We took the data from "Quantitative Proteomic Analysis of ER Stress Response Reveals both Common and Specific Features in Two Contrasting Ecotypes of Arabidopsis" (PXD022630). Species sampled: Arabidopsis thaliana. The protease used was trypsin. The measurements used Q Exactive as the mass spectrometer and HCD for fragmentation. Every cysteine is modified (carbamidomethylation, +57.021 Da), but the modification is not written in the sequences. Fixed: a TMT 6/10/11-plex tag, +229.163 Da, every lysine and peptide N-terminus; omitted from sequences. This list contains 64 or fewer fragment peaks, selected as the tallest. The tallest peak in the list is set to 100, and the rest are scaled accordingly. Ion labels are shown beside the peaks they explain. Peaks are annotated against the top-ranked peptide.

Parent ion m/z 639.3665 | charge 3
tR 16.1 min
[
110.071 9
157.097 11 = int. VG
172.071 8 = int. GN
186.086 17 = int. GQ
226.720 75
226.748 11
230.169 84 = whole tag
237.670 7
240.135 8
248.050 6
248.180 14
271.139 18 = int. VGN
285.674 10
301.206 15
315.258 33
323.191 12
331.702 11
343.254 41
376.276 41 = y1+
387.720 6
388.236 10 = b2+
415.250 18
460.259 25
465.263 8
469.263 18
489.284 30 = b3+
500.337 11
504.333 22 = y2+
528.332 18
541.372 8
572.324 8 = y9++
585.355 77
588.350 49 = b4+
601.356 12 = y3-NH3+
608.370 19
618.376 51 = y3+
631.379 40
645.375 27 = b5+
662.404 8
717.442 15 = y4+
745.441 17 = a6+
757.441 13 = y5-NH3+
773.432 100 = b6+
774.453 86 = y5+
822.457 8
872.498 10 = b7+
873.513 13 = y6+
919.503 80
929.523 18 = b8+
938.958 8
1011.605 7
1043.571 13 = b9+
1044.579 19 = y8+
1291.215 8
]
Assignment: SATVGQVGNVGVNQK
Probability correct: 99%
Mods: only the fixed ones
Matched intensity: 53%
Bonds covered: 13 of 14
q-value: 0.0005
Measured neutral mass: 1915.078 Da
Specificity: one end was not made by the enzyme